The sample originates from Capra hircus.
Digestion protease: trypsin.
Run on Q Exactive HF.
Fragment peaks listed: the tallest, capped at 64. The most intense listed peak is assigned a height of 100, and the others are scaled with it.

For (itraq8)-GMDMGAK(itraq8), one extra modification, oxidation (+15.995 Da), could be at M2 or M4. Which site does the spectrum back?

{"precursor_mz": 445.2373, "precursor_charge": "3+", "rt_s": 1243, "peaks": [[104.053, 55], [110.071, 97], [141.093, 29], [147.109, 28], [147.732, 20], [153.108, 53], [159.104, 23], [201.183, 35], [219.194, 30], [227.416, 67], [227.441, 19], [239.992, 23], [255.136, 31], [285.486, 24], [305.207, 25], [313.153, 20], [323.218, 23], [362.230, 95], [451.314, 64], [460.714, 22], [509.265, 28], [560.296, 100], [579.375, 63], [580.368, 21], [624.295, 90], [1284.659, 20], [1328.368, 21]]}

A modification at M2 accounts for b2+ at 509.265 and b3+ at 624.295, whereas one at M4 does not. (itraq8)-GM(ox)DMGAK(itraq8), with M2 as the site.

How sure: 99%
Peaks accounted for: b3-CH4SO+ at 560.296; b1+ at 362.230; b3+ at 624.295; y1+ at 451.314; y3+ at 579.375; imm M at 104.053; b2+ at 509.265